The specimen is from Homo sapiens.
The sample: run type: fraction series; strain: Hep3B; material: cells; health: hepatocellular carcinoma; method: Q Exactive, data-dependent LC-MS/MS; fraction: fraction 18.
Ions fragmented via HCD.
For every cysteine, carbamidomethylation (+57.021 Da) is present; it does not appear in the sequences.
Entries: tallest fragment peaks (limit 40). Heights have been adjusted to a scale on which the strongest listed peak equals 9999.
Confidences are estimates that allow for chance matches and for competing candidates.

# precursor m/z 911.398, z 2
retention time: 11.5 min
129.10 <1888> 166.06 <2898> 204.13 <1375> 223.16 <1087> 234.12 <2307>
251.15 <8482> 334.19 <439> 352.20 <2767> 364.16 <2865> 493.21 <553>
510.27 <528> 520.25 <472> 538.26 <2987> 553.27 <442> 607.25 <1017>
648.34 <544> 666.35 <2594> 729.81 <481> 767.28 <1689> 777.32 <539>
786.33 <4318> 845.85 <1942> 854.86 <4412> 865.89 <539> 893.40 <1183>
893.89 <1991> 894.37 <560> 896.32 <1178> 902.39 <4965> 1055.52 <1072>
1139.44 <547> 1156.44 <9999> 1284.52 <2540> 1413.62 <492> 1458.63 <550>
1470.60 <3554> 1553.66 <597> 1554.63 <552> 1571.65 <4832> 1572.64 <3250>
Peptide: no confident match
Observed mass: 1820.781 Da